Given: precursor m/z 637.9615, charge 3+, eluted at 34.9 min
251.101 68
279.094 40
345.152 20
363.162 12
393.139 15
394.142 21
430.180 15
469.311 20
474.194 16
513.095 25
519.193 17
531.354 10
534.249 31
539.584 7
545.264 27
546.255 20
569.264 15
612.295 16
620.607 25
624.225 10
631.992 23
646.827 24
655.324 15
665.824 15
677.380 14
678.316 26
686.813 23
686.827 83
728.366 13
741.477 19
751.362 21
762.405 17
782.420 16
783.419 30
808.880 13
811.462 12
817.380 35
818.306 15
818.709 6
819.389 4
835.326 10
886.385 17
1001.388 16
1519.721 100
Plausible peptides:
#1 DYNFTVENM[Oxidation]SAHDKPK, probability 90%
Elemental formula: C82H122N22O29S
Theoretical neutral mass: 1910.8469 Da
Explained intensity: 48%
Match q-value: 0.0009
From protein: Outermembrane protein (SAMN05444388_10461, A0A1M5M656)
Observed mass: 1910.863 Da
Order not shown by the fragments: D1-Y2, T5-M9, S10-K16
Fragment annotation:
m/z 251.101: a2
m/z 279.094: b2
m/z 345.152: NFT-H2O internal
m/z 363.162: NFT internal
m/z 393.139: b3
m/z 624.225: b5-NH3
m/z 677.380: y6-H2O
m/z 678.316: y12-NH3++
m/z 686.827: y12++
m/z 751.362: y13-H2O++
m/z 782.420: y7
m/z 808.880: y14-NH3++
m/z 817.380: y14++
m/z 1519.721: y13

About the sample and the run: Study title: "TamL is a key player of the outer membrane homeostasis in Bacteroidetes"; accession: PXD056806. The analysed material came from Flavobacterium johnsoniae. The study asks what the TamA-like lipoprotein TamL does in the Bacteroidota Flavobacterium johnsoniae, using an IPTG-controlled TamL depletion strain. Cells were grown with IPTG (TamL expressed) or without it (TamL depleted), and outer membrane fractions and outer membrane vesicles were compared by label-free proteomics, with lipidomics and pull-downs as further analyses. Sample details: medium: CYE medium. The peptides come from proteins digested with trypsin. Data acquired on timsTOF Pro.